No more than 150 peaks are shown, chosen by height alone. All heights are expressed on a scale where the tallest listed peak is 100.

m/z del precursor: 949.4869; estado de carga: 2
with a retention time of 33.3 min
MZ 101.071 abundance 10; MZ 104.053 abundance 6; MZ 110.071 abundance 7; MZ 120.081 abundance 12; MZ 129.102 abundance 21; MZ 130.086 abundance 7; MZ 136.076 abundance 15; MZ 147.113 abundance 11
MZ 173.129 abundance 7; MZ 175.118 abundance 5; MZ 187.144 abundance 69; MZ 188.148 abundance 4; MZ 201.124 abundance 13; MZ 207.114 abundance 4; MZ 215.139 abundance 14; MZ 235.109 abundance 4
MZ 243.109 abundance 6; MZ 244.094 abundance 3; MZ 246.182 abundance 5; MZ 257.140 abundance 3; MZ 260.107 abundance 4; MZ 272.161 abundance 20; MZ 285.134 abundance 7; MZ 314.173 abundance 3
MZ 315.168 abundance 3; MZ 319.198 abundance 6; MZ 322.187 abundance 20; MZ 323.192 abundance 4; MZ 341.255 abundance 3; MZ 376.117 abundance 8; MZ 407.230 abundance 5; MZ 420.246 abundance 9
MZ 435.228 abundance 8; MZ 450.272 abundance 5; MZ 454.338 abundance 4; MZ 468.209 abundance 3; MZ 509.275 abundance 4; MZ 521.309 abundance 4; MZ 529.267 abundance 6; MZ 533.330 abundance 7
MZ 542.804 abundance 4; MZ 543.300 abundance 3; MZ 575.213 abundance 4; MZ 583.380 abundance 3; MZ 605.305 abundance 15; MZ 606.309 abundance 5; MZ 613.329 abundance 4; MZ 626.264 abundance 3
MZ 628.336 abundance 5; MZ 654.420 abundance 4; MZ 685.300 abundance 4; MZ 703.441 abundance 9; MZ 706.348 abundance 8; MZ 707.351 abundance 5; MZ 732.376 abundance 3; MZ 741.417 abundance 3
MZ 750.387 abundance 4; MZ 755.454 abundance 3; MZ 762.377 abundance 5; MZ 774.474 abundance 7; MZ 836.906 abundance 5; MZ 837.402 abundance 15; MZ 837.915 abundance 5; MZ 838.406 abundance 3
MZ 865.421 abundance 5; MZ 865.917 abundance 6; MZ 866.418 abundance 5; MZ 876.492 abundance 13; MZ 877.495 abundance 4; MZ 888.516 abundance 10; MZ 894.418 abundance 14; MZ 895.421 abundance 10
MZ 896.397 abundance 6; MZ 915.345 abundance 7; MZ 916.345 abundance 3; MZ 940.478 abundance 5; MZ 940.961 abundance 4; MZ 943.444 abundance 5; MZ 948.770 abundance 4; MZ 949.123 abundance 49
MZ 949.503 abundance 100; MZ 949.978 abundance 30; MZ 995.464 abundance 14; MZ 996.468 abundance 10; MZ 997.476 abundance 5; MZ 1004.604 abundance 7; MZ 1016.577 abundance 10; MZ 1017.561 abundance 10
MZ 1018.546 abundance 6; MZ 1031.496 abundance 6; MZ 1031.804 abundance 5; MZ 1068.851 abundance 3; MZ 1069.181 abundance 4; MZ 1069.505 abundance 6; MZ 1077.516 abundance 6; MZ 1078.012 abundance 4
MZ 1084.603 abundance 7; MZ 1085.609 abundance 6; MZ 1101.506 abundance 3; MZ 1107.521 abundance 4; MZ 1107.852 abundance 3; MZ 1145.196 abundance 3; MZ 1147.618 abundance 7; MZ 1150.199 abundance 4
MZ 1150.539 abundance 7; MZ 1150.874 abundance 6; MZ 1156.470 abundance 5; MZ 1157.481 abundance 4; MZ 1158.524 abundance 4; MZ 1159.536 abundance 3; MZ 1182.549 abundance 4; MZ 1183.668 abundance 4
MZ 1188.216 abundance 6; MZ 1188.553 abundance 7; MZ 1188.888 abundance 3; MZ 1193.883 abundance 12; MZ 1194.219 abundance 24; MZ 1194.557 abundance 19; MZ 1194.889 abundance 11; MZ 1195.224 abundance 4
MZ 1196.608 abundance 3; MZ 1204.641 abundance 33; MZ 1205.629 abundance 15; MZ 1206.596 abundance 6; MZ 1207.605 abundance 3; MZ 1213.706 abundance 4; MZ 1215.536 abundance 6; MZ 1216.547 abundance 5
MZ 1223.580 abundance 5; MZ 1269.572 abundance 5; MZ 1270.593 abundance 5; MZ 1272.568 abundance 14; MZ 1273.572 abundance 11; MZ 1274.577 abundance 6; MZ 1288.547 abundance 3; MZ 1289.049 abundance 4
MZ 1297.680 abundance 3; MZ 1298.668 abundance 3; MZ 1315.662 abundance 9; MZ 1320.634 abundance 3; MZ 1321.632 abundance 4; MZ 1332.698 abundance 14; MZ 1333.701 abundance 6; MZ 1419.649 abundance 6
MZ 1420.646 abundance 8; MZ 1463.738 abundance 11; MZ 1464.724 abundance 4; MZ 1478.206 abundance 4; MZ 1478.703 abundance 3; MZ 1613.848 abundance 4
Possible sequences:
- SIAYMQGMQNAGLLTTAK | 90%
Modifications: none
Molecular formula: C81H136N22O26S2
Monoisotopic mass: 1896.9438 Da
Backbone bonds with an ion: 14 of 17
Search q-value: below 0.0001
Protein: beta-N-acetylhexosaminidase (Celly_0751, F0RBW7)
Organism: Cellulophaga lytica
Measured neutral mass: 1896.959 Da
Stretches of unproven order: S1-I2, G12-L13, T16-A17
Matched peaks: 1204.641 -> y12 | 129.102 -> y1-H2O | 272.161 -> b3 | 136.076 -> immonium Y | 1332.698 -> y13 | 201.124 -> b2 | 1463.738 -> y14 | 147.113 -> y1 | 101.071 -> immonium Q | 1016.577 -> y10 | 888.516 -> y9 | 420.246 -> y4 | 703.441 -> y7 | 1315.662 -> y13-NH3 | 435.228 -> b4 | 1147.618 -> y11 | 774.474 -> y8 | 533.330 -> y5 | 173.129 -> a2 | 130.086 -> y1-NH3 | 319.198 -> y3 | 104.053 -> immonium M | 1333.701 -> y13 isotope | 243.109 -> internal NAG | 407.230 -> a4 | 940.478 -> precursor-H2O++ | 940.961 -> precursor-NH3++ | 732.376 -> y14++

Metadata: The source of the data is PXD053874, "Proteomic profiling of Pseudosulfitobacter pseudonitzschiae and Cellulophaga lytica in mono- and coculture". The study covers Cellulophaga lytica and Pseudosulfitobacter pseudonitzschiae. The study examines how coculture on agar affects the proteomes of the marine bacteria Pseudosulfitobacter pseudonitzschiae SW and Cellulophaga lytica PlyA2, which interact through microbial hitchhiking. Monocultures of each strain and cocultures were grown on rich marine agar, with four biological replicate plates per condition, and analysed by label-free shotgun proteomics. Sample details: material: cells from agar colonies; medium: RMAR agar (1.2% agar). Protease: trypsin. Recorded with HCD fragmentation (instrument: Orbitrap Exploris 480).